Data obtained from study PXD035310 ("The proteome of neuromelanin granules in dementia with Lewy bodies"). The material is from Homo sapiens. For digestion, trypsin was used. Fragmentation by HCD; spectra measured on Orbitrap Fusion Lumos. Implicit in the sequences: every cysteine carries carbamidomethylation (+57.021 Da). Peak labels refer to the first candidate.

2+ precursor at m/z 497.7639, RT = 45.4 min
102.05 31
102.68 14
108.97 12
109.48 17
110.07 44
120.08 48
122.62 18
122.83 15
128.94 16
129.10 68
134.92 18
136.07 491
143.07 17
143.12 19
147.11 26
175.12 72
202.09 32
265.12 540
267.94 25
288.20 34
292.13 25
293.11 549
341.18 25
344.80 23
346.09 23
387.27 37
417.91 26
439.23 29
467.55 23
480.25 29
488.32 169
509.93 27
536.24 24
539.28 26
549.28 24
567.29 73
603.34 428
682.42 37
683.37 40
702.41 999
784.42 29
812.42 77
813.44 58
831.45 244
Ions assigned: y1 (175.12), y2 (288.20), y3 (387.27), y4 (488.32), y5 (603.34), y6 (702.41), y7 (831.45), b2 (293.11), y7-H2O (813.44), a2 (265.12), immonium E (102.05), immonium Y (136.07)
Match: YEVDTVLR (0.99)
Formula: C44H71N11O15
Calculated monoisotopic mass: 993.5131 Da
Precursor mass error: +0.1 ppm
Matched intensity: 79%
Cleavages seen: 7 of 7
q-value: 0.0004
Taxon: Homo sapiens
Precursor neutral mass: 993.513 Da
Order not fixed by the main ion series: none